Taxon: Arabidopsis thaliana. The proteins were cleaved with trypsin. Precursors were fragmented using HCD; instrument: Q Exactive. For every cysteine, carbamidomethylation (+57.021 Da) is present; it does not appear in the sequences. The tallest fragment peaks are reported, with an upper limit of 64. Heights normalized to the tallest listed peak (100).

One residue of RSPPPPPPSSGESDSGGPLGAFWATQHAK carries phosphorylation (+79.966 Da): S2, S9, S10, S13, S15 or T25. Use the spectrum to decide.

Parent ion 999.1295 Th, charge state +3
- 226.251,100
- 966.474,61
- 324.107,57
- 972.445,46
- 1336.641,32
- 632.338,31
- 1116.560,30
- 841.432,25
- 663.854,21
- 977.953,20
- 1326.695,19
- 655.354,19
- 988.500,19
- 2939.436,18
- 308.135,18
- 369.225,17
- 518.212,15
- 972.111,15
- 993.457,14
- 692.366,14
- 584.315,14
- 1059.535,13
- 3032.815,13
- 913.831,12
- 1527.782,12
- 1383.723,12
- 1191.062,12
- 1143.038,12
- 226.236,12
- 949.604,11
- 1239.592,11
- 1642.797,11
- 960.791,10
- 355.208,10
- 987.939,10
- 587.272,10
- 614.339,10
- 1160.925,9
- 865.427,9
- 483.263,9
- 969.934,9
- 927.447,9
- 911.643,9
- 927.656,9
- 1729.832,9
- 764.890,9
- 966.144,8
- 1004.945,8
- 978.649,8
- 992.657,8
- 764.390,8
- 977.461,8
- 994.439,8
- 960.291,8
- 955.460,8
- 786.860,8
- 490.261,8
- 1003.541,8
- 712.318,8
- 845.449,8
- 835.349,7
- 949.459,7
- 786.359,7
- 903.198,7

There is a fit between b5^2 at 308.135, b2 at 324.107 and y27^2 at 1336.641 and S2, and none between b5^2 at 308.135, b2 at 324.107 and y27^2 at 1336.641 and S9. S2 fits b5^2 at 308.135, b2 at 324.107 and y27^2 at 1336.641; the alternative, S10, fails to. The signal assigned to b5^2 at 308.135, b2 at 324.107 and y27^2 at 1336.641 is compatible with S2 and not with S13. Modification site S2, peptide RS[+79.9663]PPPPPPSSGESDSGGPLGAFWATQHAK.

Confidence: very strong
Explained peaks: 308.14 b5^2, 324.11 b2, 355.21 y3, 483.26 y4, 518.21 b4, 584.32 y5, 614.34 b6-H3PO4, 655.35 y6, 663.85 y12^2, 692.37 y13^2, 712.32 b6, 764.39 y15^2, 764.89 y15^2 isotope, 786.36 b17-H3PO4^2, 786.86 b17-H3PO4^2 isotope, 835.35 b17^2, 841.43 y7, 865.43 y17^2, 955.46 b21-H3PO4^2, 966.47 p-H3PO4^3, 988.50 y8, 993.46 b9, 1059.54 y9, 1116.56 y10, 1191.06 y24^2, 1239.59 y25^2, 1326.70 y12, 1336.64 y27^2, 1383.72 y13, 1527.78 y15, 1642.80 y16, 1729.83 y17